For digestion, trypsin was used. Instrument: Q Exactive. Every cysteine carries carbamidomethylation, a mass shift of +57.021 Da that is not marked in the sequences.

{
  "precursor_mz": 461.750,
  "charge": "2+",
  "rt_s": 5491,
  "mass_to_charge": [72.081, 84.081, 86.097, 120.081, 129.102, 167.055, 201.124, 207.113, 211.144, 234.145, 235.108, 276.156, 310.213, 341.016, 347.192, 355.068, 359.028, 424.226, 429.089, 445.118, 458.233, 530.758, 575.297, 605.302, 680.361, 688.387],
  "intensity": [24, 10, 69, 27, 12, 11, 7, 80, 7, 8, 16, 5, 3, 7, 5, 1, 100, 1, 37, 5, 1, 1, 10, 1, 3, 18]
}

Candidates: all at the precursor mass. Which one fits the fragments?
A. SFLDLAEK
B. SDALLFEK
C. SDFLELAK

Pick A, SFLDLAEK.

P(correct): 99%
Peak identities: 84.081 = K-NH3 immonium; 86.097 = L/I immonium; 120.081 = F immonium; 129.102 = y1-H2O; 207.113 = a2; 235.108 = b2; 276.156 = y2; 347.192 = y3; 688.387 = y6